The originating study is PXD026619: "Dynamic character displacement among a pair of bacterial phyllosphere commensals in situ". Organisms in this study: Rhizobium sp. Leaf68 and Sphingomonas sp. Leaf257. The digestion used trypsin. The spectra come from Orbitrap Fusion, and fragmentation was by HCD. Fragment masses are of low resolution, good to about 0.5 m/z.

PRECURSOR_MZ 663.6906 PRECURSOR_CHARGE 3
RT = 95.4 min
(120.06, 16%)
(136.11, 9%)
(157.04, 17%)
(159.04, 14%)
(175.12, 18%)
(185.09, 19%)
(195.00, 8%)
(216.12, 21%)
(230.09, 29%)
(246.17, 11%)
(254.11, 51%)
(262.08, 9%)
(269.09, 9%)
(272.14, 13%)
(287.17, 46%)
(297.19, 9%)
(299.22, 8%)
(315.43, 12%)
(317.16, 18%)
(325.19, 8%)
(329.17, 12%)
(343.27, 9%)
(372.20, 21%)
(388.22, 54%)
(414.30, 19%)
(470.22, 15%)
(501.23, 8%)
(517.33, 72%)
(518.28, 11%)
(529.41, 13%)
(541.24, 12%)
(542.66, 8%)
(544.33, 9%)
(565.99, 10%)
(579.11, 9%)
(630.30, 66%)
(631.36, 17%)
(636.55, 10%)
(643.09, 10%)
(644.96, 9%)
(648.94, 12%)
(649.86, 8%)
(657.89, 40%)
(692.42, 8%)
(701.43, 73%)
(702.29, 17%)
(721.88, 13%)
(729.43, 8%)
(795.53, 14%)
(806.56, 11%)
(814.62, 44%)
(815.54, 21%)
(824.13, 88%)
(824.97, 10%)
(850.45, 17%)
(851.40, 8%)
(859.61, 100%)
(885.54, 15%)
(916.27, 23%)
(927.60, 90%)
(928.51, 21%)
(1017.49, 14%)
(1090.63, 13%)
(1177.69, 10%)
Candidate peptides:
#1 GTIAGFGAHSYLLALEAAAR - 99%
Mods: none | Calculated mass: 1988.0480 Da | Matched intensity: 68% | Cleavages seen: 16 of 19 | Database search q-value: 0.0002 | From protein: 3-dehydroquinate dehydratase (aroQ, A0ABU5LSM5) | Observed mass: 1988.050 Da | Order not shown by the fragments: G1-T2, G7-H9
Explained peaks:
859.61: y17²⁺
927.60: y9
824.13: y16²⁺
701.43: y7
517.33: y5
630.30: y6
388.22: y4
254.11: b3-H2O
814.62: y8
916.27: y18²⁺
815.54: y8+i
372.20: a5
928.51: y9+i
175.12: y1
317.16: y3
631.36: y6+i
702.29: y7+i
120.06: imm(F)
159.04: b2
795.53: y15²⁺
721.88: y14²⁺
272.14: b3
1090.63: y10
246.17: y2
518.28: y5+i
1177.69: y11
343.27: b4
644.96: b13²⁺ or y19³⁺
136.11: imm(Y)
325.19: b4-H2O
299.22: y3-H2O
195.00: y4²⁺